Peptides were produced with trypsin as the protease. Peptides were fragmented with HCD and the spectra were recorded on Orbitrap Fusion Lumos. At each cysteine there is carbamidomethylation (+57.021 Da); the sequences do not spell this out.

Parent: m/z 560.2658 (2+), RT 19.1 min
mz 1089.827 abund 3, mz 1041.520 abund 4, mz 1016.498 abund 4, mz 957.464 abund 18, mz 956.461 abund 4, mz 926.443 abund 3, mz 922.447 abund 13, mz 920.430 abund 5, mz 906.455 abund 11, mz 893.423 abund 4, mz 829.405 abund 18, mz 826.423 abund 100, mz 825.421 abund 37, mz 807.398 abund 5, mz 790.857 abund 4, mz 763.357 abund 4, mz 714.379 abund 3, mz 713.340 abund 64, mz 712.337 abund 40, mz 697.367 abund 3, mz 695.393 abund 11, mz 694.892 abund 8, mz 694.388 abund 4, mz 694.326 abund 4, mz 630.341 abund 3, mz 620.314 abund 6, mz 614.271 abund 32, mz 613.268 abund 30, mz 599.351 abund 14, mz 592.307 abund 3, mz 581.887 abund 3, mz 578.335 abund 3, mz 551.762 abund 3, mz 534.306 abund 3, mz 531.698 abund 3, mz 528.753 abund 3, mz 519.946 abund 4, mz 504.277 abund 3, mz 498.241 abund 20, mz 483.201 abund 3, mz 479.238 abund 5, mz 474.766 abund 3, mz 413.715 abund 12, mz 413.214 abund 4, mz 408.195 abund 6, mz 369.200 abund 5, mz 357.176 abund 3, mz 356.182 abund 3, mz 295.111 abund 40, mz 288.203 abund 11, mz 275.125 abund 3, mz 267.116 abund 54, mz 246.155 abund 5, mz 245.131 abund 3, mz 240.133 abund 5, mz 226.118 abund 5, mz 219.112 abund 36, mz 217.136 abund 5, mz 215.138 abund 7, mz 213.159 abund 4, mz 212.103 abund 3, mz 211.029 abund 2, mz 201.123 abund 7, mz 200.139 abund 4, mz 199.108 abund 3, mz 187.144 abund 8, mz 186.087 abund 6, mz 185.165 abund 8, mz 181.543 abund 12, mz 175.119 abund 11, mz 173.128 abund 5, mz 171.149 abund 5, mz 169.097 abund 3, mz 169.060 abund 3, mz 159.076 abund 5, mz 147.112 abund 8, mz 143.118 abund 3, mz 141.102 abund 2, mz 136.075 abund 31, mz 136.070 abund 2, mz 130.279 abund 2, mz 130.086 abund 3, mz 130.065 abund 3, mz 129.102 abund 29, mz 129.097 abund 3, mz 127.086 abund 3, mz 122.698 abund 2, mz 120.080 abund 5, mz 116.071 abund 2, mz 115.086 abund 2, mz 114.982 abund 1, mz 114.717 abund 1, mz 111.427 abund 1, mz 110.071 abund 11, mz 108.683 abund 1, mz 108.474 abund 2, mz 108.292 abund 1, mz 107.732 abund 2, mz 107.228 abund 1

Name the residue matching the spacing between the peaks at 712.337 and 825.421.
Spacing 113.084 -> leucine or isoleucine (L/I), residue mass 113.084.

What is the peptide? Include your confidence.
1. YMIVDEGHR (99%)

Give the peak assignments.
  110.071 imm. H
  136.075 imm. Y
  175.119 y1
  267.116 a2
  295.111 b2
  369.200 y3
  408.195 b3
  413.214 y7^2
  498.241 y4
  613.268 y5
  694.326 y6-18
  712.337 y6
  825.421 y7
  956.461 y8

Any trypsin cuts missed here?
No missed sites.

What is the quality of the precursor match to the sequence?
Error -0.7 ppm vs. calculated m/z 560.2662.

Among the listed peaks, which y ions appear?
y1, y3, y4, y5, y6, y7 and y8.

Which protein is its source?
SWI/SNF-related matrix-associated actin-dependent regulator of chromatin subfamily A member 2 (SMARCA2, P51531), residues 847 to 855 (not unique: other genes encoding it, 1).